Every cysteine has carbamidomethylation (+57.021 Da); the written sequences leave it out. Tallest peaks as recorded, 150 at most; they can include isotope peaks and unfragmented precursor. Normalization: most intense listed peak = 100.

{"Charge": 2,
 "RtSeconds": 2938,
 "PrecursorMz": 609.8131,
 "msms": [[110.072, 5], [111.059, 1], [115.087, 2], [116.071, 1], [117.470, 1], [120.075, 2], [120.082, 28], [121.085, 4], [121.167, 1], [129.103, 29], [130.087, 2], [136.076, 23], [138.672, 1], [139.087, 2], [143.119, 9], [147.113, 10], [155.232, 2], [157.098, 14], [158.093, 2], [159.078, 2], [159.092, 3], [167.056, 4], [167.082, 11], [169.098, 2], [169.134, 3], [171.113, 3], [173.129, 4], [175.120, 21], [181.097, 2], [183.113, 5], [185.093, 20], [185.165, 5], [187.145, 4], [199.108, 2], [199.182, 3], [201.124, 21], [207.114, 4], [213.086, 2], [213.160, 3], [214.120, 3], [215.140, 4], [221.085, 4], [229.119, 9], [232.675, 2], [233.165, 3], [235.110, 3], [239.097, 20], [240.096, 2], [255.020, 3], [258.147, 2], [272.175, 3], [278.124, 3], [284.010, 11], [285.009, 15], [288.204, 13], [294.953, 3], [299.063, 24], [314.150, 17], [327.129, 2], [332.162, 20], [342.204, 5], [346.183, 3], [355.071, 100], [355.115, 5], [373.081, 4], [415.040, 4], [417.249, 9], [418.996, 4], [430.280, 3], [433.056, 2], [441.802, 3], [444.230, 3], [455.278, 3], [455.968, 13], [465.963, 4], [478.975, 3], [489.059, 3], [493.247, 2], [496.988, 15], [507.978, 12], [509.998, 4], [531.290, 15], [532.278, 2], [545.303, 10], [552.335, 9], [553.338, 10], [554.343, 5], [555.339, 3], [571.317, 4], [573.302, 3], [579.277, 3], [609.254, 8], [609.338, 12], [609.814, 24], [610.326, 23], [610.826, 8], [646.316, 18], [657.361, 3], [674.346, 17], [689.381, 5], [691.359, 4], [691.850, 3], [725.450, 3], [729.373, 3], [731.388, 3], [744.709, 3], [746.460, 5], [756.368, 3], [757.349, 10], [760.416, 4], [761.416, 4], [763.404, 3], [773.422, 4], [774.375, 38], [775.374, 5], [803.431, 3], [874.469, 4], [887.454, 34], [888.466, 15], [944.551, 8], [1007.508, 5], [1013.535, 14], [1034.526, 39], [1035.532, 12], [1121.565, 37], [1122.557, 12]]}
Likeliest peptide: PSFLQDNELR
ID confidence: secure
Mods: none
Molecular formula: C53H83N15O18
Bonds covered: 9 of 9
Organism: Homo sapiens
Residues whose order the peaks leave open: none
Matched peaks: 175.12 y1, 288.20 y2, 417.25 y3, 531.29 y4, 646.32 y5, 774.38 y6, 887.45 y7, 444.23 y7^2, 1034.53 y8, 1121.57 y9, 185.09 b2, 332.16 b3, 573.30 b5, 158.09 y1-17, 756.37 y6-18, 757.35 y6-17, 167.08 b2-18, 314.15 b3-18, 157.10 a2, 609.81 precursor^2, 120.08 imm(F), 121.09 imm(F)+i, 775.37 y6+i, 1035.53 y8+i

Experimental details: The sample material stems from Homo sapiens. The proteins were cleaved with trypsin. Dissociation method: HCD.